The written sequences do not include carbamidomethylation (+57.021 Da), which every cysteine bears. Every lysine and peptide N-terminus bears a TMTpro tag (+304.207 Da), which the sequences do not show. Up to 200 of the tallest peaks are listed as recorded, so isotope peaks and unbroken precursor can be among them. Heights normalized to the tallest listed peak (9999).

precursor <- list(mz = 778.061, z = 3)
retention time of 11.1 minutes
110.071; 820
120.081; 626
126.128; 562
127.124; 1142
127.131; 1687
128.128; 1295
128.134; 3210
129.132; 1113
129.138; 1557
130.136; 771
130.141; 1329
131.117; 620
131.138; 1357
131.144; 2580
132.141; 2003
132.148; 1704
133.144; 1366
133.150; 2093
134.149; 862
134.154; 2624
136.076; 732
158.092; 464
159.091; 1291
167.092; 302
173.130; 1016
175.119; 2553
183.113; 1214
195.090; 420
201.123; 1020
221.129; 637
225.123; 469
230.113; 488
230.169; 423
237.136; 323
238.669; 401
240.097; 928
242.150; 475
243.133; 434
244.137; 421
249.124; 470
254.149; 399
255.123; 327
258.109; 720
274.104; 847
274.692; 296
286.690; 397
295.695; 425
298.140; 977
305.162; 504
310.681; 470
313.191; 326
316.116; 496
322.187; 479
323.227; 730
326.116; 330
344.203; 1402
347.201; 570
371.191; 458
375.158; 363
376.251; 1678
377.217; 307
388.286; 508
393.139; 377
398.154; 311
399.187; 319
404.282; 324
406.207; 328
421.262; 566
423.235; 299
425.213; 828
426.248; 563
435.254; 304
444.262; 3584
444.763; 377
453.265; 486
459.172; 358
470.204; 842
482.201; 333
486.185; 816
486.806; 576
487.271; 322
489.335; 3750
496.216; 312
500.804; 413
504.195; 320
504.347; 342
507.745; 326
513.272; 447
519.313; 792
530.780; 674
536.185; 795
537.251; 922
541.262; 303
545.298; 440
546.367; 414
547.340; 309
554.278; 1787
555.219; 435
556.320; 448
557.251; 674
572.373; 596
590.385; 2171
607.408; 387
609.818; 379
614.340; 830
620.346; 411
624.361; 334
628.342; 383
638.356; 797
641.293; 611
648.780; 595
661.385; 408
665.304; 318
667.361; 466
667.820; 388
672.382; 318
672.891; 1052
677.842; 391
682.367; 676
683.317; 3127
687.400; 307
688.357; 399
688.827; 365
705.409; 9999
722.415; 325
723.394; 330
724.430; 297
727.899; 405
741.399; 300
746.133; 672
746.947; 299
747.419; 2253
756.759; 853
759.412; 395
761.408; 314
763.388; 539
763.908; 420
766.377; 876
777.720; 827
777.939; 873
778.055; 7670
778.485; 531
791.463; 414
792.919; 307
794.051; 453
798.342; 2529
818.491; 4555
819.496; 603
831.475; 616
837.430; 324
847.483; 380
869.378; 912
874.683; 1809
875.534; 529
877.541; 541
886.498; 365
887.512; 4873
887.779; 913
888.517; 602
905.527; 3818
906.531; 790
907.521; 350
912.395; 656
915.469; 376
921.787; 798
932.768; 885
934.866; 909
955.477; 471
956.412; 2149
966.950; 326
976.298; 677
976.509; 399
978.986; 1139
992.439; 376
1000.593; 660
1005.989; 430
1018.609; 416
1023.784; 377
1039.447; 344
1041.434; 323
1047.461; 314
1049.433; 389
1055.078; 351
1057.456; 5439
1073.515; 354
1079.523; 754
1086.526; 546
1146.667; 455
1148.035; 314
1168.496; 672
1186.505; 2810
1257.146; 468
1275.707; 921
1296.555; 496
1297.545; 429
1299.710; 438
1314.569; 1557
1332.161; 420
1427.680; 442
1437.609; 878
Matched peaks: 120.081: immonium F, 126.128: tag reporter, 127.124: tag reporter, 127.131: tag reporter, 128.128: tag reporter, 128.134: tag reporter, 129.132: tag reporter, 129.138: tag reporter, 130.136: tag reporter, 130.141: tag reporter, 131.138: tag reporter, 131.144: tag reporter, 132.141: tag reporter, 132.148: tag reporter, 133.144: tag reporter, 133.150: tag reporter, 134.149: tag reporter, 134.154: tag reporter, 158.092: y1-NH3, 173.130: LS-CO internal, 175.119: y1, 183.113: LS-H2O internal, 201.123: LS internal, 221.129: TF-CO internal, 230.113: QE-CO internal, 240.097: QE-H2O internal, 242.150: LQ internal, 249.124: TF internal, 258.109: QE internal, 274.104: SAD internal, 305.162: y2-NH3, 316.116: ADE internal, 322.187: y2, 371.191: LQE internal, 376.251: b1, 406.207: y3-NH3, 423.235: y3, 489.335: b2, 537.251: y4-NH3, 554.278: y4, 572.373: b3-H2O, 590.385: b3, 648.780: y11-H2O++, 665.304: y5-H2O, 683.317: y5, 687.400: b4-H2O, 705.409: b4, 778.055: prec+++, 798.342: y6, 818.491: b5, 819.496: b5 iso1, 869.378: y7, 887.512: b6-H2O, 888.517: b6-H2O iso1, 905.527: b6, 906.531: b6 iso1, 956.412: y8, 1000.593: b7-H2O, 1018.609: b7, 1039.447: y9-H2O, 1057.456: y9, 1146.667: b8, 1168.496: y10-H2O, 1186.505: y10, 1275.707: b9, 1296.555: y11-H2O, 1314.569: y11
Candidate sequences: {"AITDLSLQETSADEMTFR": 0.99}
Mods: only the fixed ones
Calculated monoisotopic mass: 2331.1589 Da
Measured neutral mass: 2331.161 Da

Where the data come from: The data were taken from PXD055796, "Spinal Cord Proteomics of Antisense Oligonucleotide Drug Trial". Biological source: Homo sapiens. Conditions of this sample: run type: fraction series; material: spinal cord tissue; extract: high-pH reversed-phase peptide fraction; fraction: 62. Digest: trypsin. Measured on Orbitrap Astral (HCD).